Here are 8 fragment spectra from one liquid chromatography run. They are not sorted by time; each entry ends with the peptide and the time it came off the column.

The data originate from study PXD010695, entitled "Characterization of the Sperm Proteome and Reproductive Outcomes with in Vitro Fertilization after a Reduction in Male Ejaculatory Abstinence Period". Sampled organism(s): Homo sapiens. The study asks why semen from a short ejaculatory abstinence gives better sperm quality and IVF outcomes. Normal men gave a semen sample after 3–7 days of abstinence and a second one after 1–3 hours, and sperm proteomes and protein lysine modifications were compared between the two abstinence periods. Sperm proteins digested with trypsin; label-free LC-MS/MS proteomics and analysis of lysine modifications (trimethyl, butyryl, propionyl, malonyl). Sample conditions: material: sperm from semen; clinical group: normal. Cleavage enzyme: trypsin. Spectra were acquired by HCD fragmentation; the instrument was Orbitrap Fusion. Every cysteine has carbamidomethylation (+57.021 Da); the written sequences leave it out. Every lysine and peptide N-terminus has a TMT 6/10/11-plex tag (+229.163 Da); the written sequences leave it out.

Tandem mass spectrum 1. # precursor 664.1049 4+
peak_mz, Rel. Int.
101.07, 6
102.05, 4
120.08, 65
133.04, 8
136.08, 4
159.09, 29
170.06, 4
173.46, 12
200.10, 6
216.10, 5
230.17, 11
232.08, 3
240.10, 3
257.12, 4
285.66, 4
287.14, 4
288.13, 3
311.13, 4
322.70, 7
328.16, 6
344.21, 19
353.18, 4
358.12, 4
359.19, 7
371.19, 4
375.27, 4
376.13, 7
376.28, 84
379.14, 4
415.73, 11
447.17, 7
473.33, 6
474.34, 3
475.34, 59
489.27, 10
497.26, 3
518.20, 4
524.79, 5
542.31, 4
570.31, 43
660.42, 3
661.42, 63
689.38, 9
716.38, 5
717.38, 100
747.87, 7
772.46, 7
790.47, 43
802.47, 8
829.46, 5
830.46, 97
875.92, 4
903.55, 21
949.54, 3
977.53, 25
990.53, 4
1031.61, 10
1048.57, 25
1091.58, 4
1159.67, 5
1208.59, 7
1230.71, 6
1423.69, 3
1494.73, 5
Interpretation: NPEFIFACSQAQQLEWVK, 0.99
Explained peaks:
b4 717.38
b5 830.46
y1 376.28
F immonium 120.08
y3 661.42
y2 475.34
b3 570.31
y4 790.47
W immonium 159.09
b7 1048.57
b6 977.53
y5 903.55
b1 344.21
whole tag 230.17
y6 1031.61
a4 689.38
C(cam) immonium 133.04
a5 802.47
y4-H2O 772.46
internal CSQ 376.13
b8 1208.59
internal ACSQ 447.17
y3-NH3^2 322.70
internal QAQ 328.16
Q immonium 101.07
y8 1230.71
internal QA 200.10
internal SQ 216.10
y7 1159.67
b11 1494.73
internal QQ 257.12
internal FAC 379.14
E immonium 102.05
internal CSQ-H2O 358.12
internal SQA 287.14
internal QLE 371.19
a3 542.31
internal QLE-H2O 353.18
a6 949.54
b10 1423.69
internal AC 232.08
RT: 33.8 min

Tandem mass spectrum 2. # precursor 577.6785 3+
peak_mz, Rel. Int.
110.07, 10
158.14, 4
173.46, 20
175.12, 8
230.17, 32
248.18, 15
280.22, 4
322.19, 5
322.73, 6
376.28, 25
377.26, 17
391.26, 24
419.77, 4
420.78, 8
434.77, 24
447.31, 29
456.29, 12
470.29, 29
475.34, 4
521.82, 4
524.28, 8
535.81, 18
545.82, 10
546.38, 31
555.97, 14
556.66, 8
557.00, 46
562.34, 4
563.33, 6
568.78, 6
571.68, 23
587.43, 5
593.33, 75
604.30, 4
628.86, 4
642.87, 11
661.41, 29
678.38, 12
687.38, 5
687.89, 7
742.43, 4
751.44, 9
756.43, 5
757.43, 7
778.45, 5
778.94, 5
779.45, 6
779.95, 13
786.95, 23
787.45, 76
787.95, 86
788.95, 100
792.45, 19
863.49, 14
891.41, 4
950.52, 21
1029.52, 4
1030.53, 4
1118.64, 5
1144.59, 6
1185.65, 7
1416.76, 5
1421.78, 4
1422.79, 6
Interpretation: KGHSAMDVAK, 0.99
Explained peaks:
b7^2 593.33
whole tag 230.17
y3 546.38
y4 661.41
b5^2 470.29
y2 447.31
y1 376.28
b4^2 434.77
b3^2 391.26
precursor-H2O^3 571.68
y7 950.52
y5 792.45
b6^2 535.81
y6 863.49
b9^2 678.38
b8^2 642.87
H immonium 110.07
b7 1185.65
b2^2 322.73
y9 1144.59
b1 587.43
RT: 13.0 min

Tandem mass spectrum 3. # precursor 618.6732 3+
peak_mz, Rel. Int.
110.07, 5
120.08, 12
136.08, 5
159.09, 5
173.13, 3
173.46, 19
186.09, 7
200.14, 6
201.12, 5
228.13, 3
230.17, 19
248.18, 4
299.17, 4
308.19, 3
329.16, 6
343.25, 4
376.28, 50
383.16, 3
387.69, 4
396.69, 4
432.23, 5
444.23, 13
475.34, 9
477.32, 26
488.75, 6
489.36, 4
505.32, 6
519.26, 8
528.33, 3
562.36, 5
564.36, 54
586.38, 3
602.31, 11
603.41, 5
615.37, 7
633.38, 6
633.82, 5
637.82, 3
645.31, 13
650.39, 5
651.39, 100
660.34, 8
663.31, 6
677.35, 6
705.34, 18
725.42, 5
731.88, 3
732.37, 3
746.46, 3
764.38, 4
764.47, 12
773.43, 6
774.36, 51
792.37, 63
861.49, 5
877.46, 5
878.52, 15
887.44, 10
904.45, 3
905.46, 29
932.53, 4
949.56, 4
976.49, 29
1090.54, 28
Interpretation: SDSWSLANLSSTK, 0.99
Explained peaks:
y4 651.39
b5 792.37
y3 564.36
b5-H2O 774.36
y1 376.28
b6 905.46
b7 976.49
b8 1090.54
y2 477.32
whole tag 230.17
b4 705.34
y6 878.52
y5 764.47
b6-H2O 887.44
b3 519.26
internal AN 186.09
internal NL-CO 200.14
a4 677.35
y4-H2O 633.38
b2 432.23
W immonium 159.09
internal SL 201.12
y6-NH3 861.49
y7-NH3 932.53
internal LAN 299.17
y7 949.56
a5 764.38
internal SL-CO 173.13
internal NL 228.13
y5-H2O 746.46
RT: 28.4 min

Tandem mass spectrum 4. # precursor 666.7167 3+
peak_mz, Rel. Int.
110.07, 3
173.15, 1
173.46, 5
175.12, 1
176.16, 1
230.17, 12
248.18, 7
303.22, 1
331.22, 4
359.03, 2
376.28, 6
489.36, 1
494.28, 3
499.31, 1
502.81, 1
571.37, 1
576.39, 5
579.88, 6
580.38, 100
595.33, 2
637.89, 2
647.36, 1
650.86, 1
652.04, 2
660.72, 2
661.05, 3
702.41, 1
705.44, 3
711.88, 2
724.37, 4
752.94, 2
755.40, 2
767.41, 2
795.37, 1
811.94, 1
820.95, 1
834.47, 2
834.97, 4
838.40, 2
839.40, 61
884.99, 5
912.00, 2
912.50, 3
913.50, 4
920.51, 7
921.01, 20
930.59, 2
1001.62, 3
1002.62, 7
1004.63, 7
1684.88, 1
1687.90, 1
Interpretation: TYTEDPKESIK, 0.99
Explained peaks:
y6^2 580.38
b5 839.40
whole tag 230.17
y1 376.28
y3 576.39
y10^2 iso1 834.97
b1 331.22
b4 724.37
precursor-NH3^3 661.05
y4 705.44
b2 494.28
y10^2 834.47
y9^2 752.94
b8^2 711.88
y7^2 637.89
precursor-H2O^3 660.72
b3 595.33
b9^2 755.40
y2 489.36
b10^2 811.94
y6-H2O^2 571.37
b7^2 647.36
a1 303.22
y8^2 702.41
RT: 18.8 min

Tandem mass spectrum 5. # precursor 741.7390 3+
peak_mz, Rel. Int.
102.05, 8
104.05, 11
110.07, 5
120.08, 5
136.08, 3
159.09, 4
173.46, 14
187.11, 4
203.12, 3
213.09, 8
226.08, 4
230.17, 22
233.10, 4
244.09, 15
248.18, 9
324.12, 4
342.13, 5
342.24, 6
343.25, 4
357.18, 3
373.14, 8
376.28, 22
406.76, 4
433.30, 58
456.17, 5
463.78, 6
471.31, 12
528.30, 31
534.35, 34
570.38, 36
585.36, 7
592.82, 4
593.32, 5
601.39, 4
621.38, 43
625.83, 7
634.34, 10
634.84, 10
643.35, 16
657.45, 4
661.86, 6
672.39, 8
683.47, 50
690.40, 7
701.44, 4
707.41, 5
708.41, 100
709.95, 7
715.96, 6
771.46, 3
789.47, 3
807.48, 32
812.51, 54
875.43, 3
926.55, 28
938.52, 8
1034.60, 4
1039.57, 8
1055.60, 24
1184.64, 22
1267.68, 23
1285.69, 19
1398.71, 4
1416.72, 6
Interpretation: LQVLENEETMVSSTGK, 0.99
Explained peaks:
y5 708.41
y2 433.30
b5 812.51
b4 683.47
y4 621.38
b3 570.38
y3 534.35
y6 807.48
b6 926.55
b7 1055.60
b9-H2O 1267.68
b8 1184.64
y1 376.28
whole tag 230.17
b9 1285.69
internal EN 244.09
b2 471.31
M immonium 104.05
E immonium 102.05
y8 1039.57
y7 938.52
internal ENE 373.14
y5-H2O 690.40
b10 1416.72
internal EN-H2O 226.08
internal TM 233.10
b1 343.25
internal VS 187.11
b10-H2O 1398.71
internal LEN 357.18
y6-H2O 789.47
RT: 29.7 min

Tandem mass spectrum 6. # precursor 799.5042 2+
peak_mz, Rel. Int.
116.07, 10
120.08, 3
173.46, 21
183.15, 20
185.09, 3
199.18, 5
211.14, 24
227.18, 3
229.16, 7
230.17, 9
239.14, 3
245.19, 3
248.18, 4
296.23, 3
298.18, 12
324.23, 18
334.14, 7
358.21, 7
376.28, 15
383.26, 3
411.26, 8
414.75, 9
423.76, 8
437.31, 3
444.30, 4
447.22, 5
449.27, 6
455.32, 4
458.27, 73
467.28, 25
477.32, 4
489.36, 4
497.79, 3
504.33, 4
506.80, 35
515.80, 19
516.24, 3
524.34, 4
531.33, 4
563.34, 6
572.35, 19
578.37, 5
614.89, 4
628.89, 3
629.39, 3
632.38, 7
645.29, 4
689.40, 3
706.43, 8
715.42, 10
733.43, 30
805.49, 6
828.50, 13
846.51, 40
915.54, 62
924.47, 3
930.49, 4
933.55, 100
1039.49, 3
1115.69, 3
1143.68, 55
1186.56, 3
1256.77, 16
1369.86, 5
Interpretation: TISTTISPLLLIP, 0.99
Explained peaks:
b7 933.55
b7-H2O 915.54
b9 1143.68
b6 846.51
b5 733.43
y2-H2O 211.14
y3-H2O 324.23
b10 1256.77
b6-H2O 828.50
internal ISP 298.18
y1 116.07
b5-H2O 715.42
whole tag 230.17
internal ISPL 411.26
b4 632.38
y2 229.16
b11 1369.86
internal LL-CO 199.18
y4 455.32
b2 444.30
b3 531.33
internal SP 185.09
a9 1115.69
internal LL 227.18
y4-H2O 437.31
RT: 38.5 min

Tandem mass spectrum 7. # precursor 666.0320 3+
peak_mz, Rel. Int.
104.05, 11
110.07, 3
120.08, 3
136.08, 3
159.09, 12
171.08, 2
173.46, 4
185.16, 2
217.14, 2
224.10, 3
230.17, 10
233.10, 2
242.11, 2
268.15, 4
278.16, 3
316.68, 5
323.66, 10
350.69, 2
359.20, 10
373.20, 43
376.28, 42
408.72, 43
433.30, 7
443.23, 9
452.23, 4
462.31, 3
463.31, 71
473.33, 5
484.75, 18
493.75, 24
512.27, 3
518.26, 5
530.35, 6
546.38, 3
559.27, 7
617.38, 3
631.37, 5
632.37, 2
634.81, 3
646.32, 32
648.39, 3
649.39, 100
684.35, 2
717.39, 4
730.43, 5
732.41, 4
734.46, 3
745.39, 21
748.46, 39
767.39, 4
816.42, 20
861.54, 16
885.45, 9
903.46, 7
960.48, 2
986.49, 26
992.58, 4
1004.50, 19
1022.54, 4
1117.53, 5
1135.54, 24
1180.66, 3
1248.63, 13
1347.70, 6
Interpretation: AGCQVASTMLVWSK, 0.99
Explained peaks:
y3 649.39
y2 463.31
y1 376.28
y4 748.46
b4 646.32
b8-H2O 986.49
b9 1135.54
b5 745.39
b6 816.42
b8 1004.50
y5 861.54
b10 1248.63
W immonium 159.09
M immonium 104.05
whole tag 230.17
b7-H2O 885.45
b7 903.46
b11 1347.70
y3-NH3^2 316.68
b3 518.26
b9-H2O 1117.53
y3-H2O 631.37
a5 717.39
y6 992.58
y8 1180.66
y3-NH3 632.37
internal TM 233.10
RT: 30.4 min

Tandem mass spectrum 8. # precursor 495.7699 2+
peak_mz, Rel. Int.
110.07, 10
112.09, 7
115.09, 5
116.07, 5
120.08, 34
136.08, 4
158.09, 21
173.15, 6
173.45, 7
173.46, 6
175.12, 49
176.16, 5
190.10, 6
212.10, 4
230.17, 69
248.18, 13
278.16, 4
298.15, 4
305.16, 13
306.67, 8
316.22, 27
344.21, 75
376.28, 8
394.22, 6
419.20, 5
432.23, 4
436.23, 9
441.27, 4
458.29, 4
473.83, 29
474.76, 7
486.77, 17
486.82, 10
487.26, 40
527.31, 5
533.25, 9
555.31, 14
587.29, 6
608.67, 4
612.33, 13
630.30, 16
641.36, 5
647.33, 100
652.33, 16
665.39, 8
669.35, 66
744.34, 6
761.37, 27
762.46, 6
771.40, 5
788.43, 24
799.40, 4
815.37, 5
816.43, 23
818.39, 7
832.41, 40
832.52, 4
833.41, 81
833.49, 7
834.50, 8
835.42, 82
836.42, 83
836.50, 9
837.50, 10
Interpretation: NPNGGFR, 0.99
Explained peaks:
y6 647.33
b1 344.21
whole tag 230.17
b5 669.35
y1 175.12
precursor-NH3^2 487.26
F immonium 120.08
a1 316.22
a6 788.43
b6 816.43
y1-NH3 158.09
precursor-H2O^2 486.77
b5-NH3 652.33
y6-NH3 630.30
b3 555.31
y2-NH3 305.16
b4 612.33
y5-NH3 533.25
y4 436.23
R-NH3 immonium 112.09
y4-NH3 419.20
a5 641.36
a3 527.31
internal PN 212.10
b2 441.27
RT: 12.3 min